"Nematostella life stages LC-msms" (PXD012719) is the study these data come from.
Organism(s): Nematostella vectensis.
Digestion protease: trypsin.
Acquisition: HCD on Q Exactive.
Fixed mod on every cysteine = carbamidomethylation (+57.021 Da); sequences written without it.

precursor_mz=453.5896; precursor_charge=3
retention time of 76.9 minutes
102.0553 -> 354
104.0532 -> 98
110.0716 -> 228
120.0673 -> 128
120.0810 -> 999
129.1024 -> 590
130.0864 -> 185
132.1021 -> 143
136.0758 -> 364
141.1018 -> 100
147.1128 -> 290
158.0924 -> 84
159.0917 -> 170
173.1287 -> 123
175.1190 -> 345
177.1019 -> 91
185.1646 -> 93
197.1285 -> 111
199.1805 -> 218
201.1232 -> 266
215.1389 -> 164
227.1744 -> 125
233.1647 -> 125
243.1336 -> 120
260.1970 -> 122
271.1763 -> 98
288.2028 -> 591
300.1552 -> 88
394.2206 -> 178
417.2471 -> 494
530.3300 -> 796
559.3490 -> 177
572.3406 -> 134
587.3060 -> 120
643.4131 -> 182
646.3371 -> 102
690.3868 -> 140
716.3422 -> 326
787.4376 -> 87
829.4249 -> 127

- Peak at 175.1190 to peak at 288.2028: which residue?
  It works out to 113.0838, which fits leucine or isoleucine (L/I) (residue mass 113.0841).

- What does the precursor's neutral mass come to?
  A neutral mass of 1357.747 Da follows from (m/z − 1.00728) × 3.

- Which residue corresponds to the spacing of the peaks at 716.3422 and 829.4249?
  The observed gap, 113.0827, agrees with the residue mass of leucine or isoleucine (L/I), 113.0841.

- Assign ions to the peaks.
  102.0553 (E immonium) | 158.0924 (y(1)-NH3) | 175.1190 (y(1)) | 271.1763 (y(2)-NH3) | 288.2028 (y(2)) | 417.2471 (y(3)) | 530.3300 (y(4)) | 587.3060 (b(5)) | 643.4131 (y(5)) | 716.3422 (b(6)) | 829.4249 (b(7))

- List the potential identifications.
  KLTDEEILELR, almost certain